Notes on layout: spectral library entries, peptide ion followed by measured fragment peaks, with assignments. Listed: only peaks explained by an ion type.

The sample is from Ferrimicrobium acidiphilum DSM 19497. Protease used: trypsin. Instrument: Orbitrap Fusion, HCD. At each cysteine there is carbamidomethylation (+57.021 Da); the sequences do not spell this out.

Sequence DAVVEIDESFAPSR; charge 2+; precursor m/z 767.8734
```
(187.071, 0.18) b2
(286.139, 0.43) b3
(359.205, 0.28) y3
(430.241, 0.26) y4
(514.255, 0.25) b5
(664.348, 0.20) y6
(793.385, 0.17) y7
(908.415, 0.60) y8
(1021.497, 0.52) y9
(1150.539, 1.00) y10
(1249.608, 0.70) y11
```
Estimated confidence: confident, 99%

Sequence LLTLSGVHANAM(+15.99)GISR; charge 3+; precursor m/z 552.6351
```
(187.145, 0.04) LT-CO internal
(199.180, 0.40) a2
(215.139, 0.05) LT internal
(227.175, 0.15) b2
(328.224, 0.07) b3
(486.736, 0.12) y9 2+
(546.632, 0.11) precursor-H2O 3+
(546.964, 0.15) precursor-NH3 3+
(564.785, 0.05) y11 2+
(565.281, 0.06) y11 2+ isotope
(576.302, 0.07) y12-CH4SO 2+
(599.290, 0.05) y12-H2O 2+
(608.299, 0.34) y12 2+
(650.331, 0.06) y6
(664.840, 0.23) y13 2+
(683.366, 0.28) y14-CH4SO 2+
(706.362, 0.05) y14-H2O 2+
(706.850, 0.08) y14-NH3 2+
(715.365, 1.00) y14 2+
(762.899, 0.06) y15-H2O 2+
(763.404, 0.06) y15-H2O 2+ isotope
(764.379, 0.08) y7
(771.414, 0.06) y8-CH4SO
(771.907, 0.12) y15 2+
(772.410, 0.15) y15 2+ isotope
(835.409, 0.12) y8
(972.466, 0.11) y9
```
Estimated confidence: confident, 99%